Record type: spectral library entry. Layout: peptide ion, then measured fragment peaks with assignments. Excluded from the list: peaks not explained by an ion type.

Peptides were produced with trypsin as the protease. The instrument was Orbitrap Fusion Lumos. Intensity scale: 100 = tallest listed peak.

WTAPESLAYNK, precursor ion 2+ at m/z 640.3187
129.102(21) y(1)-18
136.076(7) imm. Y
147.113(4) y(1)
159.091(45) imm. W
244.130(4) y(2)-17
260.139(10) a(2)
261.155(12) y(2)
270.123(34) b(2)-18
288.134(14) b(2)
341.160(22) b(3)-18
424.218(17) y(3)
427.218(4) int PESL
495.255(18) y(4)
496.756(2) y(9)(2+)
498.253(11) int PESLA
608.339(6) y(5)
661.317(7) int PESLAY
695.372(21) y(6)
807.380(11) y(7)-17
824.416(14) y(7)
903.461(2) y(8)-18
904.443(3) y(8)-17
921.466(100) y(8)
992.503(40) y(9)
1019.478(3) b(9)
1093.550(16) y(10)
Certainty: very high, 99%

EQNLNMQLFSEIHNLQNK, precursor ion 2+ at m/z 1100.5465
101.070(4) imm. Q
110.071(16) imm. H
129.102(8) y(1)-18
147.112(6) y(1)
200.140(11) int NL-28
217.081(10) int SE
228.136(13) int NL
240.098(56) b(2)-18
241.082(13) b(2)-17
243.109(7) int QN
252.109(13) int HN
258.107(40) b(2)
261.156(25) y(2)
354.138(81) b(3)-18
356.192(14) int QNL
365.194(12) int IHN
371.201(16) y(3)-18
372.151(29) b(3)
373.192(12) int MQL
374.147(8) int NMQ
467.227(29) b(4)-18
485.234(11) b(4)
502.298(15) y(4)
581.271(18) b(5)-18
582.253(14) b(5)-17
616.344(28) y(5)
712.309(18) b(6)-18
713.300(10) b(6)-17
753.398(100) y(6)
866.485(18) y(7)
970.454(9) b(16)(2+)
1065.528(14) y(9)-17
1082.547(50) y(9)
1229.625(45) y(10)
1342.705(15) y(11)
1343.697(25) y(11) 13C
1453.731(12) y(12)-17
Certainty: very high, 99%